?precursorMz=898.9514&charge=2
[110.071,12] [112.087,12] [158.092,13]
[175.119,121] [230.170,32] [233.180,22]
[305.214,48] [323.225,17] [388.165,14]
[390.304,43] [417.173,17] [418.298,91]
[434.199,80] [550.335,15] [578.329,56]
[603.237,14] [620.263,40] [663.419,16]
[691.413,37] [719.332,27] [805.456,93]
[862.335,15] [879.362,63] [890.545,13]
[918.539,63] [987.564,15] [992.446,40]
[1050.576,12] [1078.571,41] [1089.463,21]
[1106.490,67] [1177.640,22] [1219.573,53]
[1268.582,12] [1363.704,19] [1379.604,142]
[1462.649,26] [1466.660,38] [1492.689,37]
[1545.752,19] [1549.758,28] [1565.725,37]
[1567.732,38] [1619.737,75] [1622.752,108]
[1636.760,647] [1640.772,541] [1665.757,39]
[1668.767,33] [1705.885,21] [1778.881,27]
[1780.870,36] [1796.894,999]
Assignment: (tmtpro)-LC(cam)LNIC(cam)VGESGDR [99%]
PTMs: a TMTpro tag on the N-terminus, carbamidomethylation on C2 and carbamidomethylation on C6 | Chemical formula: C67[13C]7H126N20[15N]2O25S2 | Calculated monoisotopic mass: 1795.8881 Da | Intensity explained: 55% | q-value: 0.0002 | From protein: Large ribosomal subunit protein uL5 (Rpl11, P62914) | Location: 20-32 | Organism: Rattus norvegicus | Measured neutral mass: 1795.888 Da | Residues the ladder does not order: G8-E9, S10-D12
Assignments: 175.12 = y1; 434.20 = y4; 620.26 = y6; 719.33 = y7; 879.36 = y8; 992.45 = y9; 1106.49 = y10; 1219.57 = y11; 1379.60 = y12; 418.30 = b1; 578.33 = b2; 691.41 = b3; 805.46 = b4; 918.54 = b5; 1078.57 = b6; 1177.64 = b7; 1363.70 = b9; 158.09 = y1-NH3; 417.17 = y4-NH3; 603.24 = y6-NH3; 862.34 = y8-NH3; 1089.46 = y10-NH3; 390.30 = a1; 550.34 = a2; 663.42 = a3; 890.55 = a5; 1050.58 = a6; 1796.89 = precursor; 388.17 = int C(cam)LN; 112.09 = Imm-R-NH3; 305.21 = cleaved tag

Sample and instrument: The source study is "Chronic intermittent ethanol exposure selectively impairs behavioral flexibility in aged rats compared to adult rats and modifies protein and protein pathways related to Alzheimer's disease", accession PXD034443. Sample from Rattus norvegicus. Recorded for this sample: material: hippocampus; time: aged (70 weeks old at start); tmt mix: ethanol gavage and water gavage rats; fraction: 6. Enzyme: trypsin. MS instrument: Q Exactive HF.